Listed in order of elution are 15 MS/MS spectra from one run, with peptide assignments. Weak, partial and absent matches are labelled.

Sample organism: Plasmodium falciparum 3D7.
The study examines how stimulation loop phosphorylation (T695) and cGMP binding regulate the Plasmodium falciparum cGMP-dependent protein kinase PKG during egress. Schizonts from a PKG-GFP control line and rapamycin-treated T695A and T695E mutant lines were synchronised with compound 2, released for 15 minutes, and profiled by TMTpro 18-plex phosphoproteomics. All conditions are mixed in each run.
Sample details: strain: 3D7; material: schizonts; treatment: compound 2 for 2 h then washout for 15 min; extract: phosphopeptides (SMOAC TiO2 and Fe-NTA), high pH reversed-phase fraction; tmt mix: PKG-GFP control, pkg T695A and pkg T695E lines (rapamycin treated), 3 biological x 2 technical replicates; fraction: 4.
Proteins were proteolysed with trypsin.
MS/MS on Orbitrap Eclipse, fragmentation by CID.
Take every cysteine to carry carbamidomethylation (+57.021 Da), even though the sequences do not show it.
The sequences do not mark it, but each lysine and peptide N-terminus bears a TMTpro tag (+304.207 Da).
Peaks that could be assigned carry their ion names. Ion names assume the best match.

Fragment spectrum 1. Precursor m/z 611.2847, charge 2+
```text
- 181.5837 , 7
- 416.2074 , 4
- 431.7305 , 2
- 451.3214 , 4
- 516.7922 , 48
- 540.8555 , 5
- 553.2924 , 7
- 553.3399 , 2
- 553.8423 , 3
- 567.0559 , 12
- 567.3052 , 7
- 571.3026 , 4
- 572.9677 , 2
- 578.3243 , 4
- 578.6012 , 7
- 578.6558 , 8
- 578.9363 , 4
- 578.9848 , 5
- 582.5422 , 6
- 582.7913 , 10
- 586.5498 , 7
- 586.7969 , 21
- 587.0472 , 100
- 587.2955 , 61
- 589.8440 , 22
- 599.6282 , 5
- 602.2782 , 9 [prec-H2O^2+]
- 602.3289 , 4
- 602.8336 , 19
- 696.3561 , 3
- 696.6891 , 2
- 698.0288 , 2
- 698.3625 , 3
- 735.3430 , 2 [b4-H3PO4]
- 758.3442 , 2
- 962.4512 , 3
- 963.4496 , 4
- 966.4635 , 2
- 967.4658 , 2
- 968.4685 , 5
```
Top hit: NS(ph)CSLTR (0.30); else NSCS(ph)LTR (0.20); else NSCSLT(ph)R (0.05)
The site of the modification is ambiguous.

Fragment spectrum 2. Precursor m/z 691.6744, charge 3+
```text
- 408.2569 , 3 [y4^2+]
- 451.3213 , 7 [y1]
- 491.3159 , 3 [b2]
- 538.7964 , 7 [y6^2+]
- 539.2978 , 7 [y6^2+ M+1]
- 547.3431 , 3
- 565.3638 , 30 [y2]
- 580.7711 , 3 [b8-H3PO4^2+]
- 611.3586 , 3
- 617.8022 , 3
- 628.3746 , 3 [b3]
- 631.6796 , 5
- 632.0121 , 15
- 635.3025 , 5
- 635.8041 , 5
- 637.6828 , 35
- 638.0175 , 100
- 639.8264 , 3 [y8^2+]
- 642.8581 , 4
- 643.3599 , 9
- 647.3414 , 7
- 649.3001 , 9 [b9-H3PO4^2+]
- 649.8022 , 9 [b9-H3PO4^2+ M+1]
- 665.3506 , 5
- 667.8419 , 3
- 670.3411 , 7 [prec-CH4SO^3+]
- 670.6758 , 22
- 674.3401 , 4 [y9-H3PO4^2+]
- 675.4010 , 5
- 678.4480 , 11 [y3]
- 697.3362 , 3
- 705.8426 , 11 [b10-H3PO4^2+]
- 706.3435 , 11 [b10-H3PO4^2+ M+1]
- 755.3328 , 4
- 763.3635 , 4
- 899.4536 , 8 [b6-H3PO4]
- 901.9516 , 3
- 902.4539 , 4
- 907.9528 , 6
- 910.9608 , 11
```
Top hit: SVHS(ph)SDNM(ox)HINK (0.85); else SVHSS(ph)DNM(ox)HINK (0.10)
The site of the modification is ambiguous.
Share of listed intensity explained: 34% | Backbone bonds with an ion: 8 of 11 | From protein: Pre-mRNA-splicing factor SYF1, putative (PF3D7_1235900, A0A144A2S8)

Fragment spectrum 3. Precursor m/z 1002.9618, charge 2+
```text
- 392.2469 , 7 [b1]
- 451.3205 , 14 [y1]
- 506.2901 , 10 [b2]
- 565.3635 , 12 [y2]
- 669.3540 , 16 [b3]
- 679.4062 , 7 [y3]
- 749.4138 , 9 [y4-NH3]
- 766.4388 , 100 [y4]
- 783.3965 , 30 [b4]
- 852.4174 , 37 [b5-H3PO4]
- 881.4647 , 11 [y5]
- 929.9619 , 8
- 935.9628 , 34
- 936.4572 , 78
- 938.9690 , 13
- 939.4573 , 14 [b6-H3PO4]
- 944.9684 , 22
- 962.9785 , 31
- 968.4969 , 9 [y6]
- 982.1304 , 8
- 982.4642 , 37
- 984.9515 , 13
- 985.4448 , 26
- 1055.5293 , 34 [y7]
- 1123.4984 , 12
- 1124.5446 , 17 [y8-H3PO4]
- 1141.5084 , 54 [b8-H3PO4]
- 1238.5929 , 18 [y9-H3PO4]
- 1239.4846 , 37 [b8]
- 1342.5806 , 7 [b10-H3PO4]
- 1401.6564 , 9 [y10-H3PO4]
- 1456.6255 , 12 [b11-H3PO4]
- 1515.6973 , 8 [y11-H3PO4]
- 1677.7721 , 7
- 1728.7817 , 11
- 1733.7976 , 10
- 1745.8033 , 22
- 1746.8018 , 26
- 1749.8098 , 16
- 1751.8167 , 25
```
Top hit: SNYNS(ph)SSDSNNK (0.95)
Share of listed intensity explained: 54% | Backbone bonds with an ion: 11 of 11 | From protein: CRAL/TRIO domain-containing protein, putative (PF3D7_0920700, Q8I2U6)

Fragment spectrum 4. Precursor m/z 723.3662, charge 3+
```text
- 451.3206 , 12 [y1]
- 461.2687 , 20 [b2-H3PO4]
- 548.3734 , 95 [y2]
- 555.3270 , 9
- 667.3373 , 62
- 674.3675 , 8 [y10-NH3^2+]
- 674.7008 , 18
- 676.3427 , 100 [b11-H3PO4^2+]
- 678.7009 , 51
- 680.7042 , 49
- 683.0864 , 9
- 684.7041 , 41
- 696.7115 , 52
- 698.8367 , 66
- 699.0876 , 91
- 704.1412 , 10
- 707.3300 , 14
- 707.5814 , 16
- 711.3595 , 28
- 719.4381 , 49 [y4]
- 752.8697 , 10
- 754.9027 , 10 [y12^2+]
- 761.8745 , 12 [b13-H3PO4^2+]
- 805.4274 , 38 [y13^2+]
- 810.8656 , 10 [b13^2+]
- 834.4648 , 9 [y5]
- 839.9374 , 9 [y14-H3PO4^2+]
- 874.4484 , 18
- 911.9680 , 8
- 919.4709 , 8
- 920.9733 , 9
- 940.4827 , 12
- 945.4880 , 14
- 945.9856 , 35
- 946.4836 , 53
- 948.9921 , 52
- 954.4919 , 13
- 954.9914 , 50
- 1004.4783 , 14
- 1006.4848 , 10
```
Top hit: SS(ph)TGSSSSRLDGNPK (0.70); else S(ph)STGSSSSRLDGNPK (0.15); else SST(ph)GSSSSRLDGNPK (0.10)
The site of the modification is ambiguous.
From protein: Prodrug activation and resistance esterase (PF3D7_0709700, Q8IBZ2)

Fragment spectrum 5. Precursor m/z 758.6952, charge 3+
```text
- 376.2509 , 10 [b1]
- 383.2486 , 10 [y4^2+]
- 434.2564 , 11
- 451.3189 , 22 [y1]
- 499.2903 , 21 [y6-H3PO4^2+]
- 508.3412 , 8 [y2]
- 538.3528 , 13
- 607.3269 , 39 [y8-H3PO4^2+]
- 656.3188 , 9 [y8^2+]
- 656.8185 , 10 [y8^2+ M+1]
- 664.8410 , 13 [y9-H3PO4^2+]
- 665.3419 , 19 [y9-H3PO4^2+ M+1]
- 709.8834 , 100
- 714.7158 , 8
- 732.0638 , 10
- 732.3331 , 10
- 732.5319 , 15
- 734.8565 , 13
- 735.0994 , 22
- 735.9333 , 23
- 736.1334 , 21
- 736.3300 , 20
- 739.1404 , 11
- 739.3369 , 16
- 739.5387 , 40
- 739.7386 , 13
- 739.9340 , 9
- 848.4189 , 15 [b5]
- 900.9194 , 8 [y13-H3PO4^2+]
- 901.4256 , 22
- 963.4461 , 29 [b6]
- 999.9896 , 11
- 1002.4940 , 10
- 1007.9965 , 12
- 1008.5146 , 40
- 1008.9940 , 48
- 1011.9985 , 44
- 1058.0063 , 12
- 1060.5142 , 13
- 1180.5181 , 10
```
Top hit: AHGYDDSEYS(ph)TRGK (0.80); else AHGYDDSEYST(ph)RGK (0.15); else AHGYDDS(ph)EYSTRGK (0.05)
The site of the modification is ambiguous.
From protein: AP2 domain transcription factor AP2-O5, putative (PF3D7_1449500, Q8IKY0)

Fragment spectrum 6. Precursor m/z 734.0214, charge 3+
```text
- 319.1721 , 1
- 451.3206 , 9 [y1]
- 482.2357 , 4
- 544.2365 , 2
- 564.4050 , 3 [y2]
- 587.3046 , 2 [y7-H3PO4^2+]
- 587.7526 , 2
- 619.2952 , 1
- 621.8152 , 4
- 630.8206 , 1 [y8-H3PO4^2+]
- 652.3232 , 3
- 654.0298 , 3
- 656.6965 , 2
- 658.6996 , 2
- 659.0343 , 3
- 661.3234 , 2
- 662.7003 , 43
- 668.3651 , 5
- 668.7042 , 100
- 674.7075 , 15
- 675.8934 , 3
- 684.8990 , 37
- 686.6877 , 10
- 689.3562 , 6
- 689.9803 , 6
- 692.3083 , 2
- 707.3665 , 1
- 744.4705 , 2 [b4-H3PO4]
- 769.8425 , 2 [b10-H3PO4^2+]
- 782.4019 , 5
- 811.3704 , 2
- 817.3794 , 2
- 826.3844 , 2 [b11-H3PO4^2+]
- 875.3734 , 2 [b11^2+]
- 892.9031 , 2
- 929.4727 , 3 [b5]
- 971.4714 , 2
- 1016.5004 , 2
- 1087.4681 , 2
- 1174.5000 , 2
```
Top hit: RTS(ph)ISS(ph)QCDHIK (0.45); else RT(ph)SISS(ph)QCDHIK (0.40)
The site of the modification is ambiguous.
From protein: THO complex subunit 2, putative (PF3D7_1249800, Q8I4T6)

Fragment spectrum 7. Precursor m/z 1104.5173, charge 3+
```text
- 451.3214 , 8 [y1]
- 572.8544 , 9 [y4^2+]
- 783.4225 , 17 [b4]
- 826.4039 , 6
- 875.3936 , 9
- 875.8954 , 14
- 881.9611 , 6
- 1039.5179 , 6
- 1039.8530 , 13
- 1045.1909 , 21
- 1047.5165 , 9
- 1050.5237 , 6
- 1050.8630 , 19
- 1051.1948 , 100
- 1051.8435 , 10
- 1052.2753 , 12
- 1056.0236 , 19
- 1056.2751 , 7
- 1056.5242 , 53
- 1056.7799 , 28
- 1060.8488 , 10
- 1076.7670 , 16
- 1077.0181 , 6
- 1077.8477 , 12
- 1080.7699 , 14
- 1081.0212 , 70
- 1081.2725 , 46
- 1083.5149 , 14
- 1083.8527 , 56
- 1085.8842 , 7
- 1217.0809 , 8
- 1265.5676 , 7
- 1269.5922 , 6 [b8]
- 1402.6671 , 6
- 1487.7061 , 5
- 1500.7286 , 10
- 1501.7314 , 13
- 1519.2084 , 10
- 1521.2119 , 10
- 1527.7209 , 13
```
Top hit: SYLDNNEENS(ph)EQMNDNM(ox)KK (0.50); else SYLDNNEENS(ph)EQM(ox)NDNMKK (0.10)
The site of the modification is ambiguous.

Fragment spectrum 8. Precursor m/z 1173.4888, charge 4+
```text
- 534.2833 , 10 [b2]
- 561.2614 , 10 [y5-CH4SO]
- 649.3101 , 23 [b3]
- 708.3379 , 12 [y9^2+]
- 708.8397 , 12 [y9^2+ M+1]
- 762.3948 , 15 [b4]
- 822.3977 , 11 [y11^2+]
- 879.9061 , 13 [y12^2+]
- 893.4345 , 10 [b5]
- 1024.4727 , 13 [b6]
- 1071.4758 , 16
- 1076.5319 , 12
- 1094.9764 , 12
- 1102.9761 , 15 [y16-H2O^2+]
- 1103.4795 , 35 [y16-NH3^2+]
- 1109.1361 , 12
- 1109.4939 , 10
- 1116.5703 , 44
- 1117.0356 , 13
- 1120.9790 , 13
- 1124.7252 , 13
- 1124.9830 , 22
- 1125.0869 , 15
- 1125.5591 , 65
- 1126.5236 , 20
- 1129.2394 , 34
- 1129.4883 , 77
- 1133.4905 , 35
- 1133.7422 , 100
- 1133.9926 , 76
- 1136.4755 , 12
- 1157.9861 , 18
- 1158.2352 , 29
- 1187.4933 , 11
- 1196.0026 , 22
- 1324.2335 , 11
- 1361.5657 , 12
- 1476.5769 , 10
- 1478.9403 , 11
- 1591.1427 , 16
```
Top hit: NDDIMMT(ph)PNNNHNNNTEDFSDDDLDEKNDEM(ox)SSR (0.30); else NDDIMMTPNNNHNNNTEDFS(ph)DDDLDEKNDEM(ox)SSR (0.30)
The site of the modification is ambiguous.

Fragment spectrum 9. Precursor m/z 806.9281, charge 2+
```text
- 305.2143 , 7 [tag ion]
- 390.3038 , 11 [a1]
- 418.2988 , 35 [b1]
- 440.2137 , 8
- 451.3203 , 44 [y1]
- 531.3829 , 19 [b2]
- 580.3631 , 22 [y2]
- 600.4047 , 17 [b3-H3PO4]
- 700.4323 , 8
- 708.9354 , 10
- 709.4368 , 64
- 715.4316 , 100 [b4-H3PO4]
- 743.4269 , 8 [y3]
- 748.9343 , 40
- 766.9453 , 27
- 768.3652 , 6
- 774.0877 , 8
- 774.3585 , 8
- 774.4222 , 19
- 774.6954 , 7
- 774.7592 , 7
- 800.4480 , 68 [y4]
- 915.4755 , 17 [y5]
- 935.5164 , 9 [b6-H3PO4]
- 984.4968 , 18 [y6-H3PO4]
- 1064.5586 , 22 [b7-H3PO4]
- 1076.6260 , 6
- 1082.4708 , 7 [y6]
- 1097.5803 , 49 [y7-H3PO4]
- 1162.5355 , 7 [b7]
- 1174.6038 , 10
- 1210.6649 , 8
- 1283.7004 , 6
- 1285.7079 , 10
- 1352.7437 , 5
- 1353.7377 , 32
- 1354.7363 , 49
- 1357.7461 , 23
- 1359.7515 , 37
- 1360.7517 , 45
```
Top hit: LIS(ph)DGYEK (0.99)
Share of listed intensity explained: 51% | Backbone bonds with an ion: 7 of 7 | From protein: CLASP domain-containing protein, putative (PF3D7_1449100, Q8IKY3)

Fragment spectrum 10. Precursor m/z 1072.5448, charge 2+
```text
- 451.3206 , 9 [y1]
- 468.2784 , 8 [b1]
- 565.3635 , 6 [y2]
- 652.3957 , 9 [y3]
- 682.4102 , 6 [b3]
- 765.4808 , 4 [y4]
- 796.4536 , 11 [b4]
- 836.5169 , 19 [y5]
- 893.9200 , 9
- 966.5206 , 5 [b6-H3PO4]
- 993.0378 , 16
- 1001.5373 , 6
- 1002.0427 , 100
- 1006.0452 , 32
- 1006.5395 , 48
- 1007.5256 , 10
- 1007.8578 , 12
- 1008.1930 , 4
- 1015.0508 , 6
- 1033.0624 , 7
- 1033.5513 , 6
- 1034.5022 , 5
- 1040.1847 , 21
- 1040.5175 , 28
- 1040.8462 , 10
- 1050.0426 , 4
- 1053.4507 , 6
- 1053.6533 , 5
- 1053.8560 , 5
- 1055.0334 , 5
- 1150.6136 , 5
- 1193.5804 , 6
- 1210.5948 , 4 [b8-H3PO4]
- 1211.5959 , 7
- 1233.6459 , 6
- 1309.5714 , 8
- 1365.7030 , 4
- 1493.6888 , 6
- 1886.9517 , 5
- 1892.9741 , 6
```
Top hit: YTLNTS(ph)EDALSNK (0.65); else YTLNT(ph)SEDALSNK (0.35)
The site of the modification is ambiguous.
From protein: RING-type E3 ubiquitin transferase (PF3D7_1233600, Q8I586)

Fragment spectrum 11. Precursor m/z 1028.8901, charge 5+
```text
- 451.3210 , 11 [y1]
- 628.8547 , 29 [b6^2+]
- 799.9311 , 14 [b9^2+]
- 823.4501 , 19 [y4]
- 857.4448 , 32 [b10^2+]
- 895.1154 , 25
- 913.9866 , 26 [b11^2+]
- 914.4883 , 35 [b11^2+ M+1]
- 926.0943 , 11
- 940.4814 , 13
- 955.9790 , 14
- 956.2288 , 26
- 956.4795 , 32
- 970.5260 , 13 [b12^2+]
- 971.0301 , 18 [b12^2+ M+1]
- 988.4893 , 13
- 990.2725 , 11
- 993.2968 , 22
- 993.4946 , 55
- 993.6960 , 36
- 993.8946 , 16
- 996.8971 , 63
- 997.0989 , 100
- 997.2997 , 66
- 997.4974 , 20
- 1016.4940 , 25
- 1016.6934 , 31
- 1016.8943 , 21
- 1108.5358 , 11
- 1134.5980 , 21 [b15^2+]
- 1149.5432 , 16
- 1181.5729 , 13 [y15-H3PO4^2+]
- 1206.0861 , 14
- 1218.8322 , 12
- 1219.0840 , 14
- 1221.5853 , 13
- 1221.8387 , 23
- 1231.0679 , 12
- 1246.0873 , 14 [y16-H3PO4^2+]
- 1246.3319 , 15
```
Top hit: KSETSDINDDLINVDM(ox)HEFSNNEKDESS(ph)DENEK (0.35); else KSETSDINDDLINVDM(ox)HEFSNNEKDES(ph)SDENEK (0.35); else KSETSDINDDLINVDM(ox)HEFS(ph)NNEKDESSDENEK (0.15)
The site of the modification is ambiguous.
From protein: GPCR-like receptor SR25 (PF3D7_0713400, Q8IBW3)

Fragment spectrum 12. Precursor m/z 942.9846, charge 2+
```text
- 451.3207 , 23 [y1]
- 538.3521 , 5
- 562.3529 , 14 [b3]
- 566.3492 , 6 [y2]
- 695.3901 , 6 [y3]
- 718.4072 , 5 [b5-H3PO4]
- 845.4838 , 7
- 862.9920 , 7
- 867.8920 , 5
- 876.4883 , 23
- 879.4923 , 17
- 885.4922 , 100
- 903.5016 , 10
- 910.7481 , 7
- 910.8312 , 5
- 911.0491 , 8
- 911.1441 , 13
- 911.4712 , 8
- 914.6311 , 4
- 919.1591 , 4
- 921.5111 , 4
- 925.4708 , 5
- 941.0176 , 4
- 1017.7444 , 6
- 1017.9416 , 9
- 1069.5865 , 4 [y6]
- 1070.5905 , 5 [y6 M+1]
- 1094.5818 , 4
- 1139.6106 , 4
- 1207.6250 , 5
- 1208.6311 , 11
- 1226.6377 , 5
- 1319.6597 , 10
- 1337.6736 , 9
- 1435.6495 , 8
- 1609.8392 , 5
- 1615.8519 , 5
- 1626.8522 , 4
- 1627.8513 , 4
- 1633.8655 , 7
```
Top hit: SGISS(ph)NFIEDK (0.55); else SGIS(ph)SNFIEDK (0.35)
The site of the modification is ambiguous.
From protein: Uncharacterized protein (PF3D7_1312800, Q8IEJ4)

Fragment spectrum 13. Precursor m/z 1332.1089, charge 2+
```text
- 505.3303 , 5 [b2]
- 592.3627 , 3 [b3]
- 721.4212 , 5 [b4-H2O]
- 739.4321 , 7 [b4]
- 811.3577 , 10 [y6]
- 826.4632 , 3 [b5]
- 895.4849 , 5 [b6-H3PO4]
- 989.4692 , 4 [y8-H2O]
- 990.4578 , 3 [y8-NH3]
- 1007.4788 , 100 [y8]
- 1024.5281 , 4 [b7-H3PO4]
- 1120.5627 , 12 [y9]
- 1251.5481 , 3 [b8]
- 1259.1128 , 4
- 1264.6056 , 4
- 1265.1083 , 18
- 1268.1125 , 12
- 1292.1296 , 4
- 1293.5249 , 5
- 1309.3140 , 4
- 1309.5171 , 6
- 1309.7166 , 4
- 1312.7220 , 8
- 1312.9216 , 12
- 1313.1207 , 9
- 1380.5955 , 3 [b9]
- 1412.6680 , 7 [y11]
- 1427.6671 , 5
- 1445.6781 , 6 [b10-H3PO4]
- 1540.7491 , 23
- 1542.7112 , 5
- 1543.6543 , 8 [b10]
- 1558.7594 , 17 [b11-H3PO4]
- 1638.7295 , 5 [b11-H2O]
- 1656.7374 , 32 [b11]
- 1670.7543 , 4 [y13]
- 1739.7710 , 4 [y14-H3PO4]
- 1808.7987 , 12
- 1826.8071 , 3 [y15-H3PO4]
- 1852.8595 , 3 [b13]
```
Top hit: TVSFSS(ph)EEEYIPVYQSEER (0.98)
Share of listed intensity explained: 65% | Backbone bonds with an ion: 10 of 18 | From protein: Ribosome quality control complex subunit 2 (PF3D7_1202600, A0A144A0J9)

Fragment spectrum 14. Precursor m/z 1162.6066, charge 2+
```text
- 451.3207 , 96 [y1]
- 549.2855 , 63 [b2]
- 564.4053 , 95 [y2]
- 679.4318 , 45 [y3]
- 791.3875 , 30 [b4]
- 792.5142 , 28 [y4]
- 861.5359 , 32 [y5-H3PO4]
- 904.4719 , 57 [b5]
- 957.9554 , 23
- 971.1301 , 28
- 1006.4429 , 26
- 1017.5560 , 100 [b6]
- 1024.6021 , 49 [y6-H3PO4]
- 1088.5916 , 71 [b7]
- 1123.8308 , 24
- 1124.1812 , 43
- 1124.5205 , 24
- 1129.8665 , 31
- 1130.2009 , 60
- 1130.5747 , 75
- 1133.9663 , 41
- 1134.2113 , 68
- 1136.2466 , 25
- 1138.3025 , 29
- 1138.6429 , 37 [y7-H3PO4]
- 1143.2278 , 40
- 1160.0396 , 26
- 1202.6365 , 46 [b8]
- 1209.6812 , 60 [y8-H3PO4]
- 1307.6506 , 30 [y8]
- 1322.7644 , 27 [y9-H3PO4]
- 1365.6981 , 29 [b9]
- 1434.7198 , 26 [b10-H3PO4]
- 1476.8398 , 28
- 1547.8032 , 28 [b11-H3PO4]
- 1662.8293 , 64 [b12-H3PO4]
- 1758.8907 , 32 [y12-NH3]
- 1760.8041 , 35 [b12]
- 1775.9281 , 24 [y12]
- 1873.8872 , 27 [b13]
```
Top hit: EDQNLLANYS(ph)IDIK (0.99)
Share of listed intensity explained: 66% | Backbone bonds with an ion: 11 of 13 | From protein: Uncharacterized protein (PF3D7_1132400, Q8II41)

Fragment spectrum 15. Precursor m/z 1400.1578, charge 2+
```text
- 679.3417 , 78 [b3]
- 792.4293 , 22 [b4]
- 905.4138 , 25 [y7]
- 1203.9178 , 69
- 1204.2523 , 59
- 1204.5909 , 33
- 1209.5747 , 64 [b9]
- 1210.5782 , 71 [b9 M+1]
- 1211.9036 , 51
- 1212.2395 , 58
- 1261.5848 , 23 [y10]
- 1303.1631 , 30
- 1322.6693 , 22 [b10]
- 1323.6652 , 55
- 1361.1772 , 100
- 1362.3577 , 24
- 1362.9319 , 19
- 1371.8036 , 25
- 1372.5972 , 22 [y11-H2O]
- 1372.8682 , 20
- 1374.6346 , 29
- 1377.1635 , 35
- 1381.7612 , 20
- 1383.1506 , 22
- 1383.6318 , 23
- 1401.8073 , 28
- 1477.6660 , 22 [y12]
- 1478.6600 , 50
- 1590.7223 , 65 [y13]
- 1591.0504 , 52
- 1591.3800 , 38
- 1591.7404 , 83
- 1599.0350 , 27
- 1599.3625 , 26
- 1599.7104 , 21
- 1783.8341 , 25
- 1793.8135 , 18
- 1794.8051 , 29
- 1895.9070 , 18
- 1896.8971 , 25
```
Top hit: VCDLGSASDISENEITSY(ph)LVSR (0.85)
Share of listed intensity explained: 27% | Backbone bonds with an ion: 6 of 21 | From protein: non-specific serine/threonine protein kinase (PF3D7_1114700, Q8IIL5)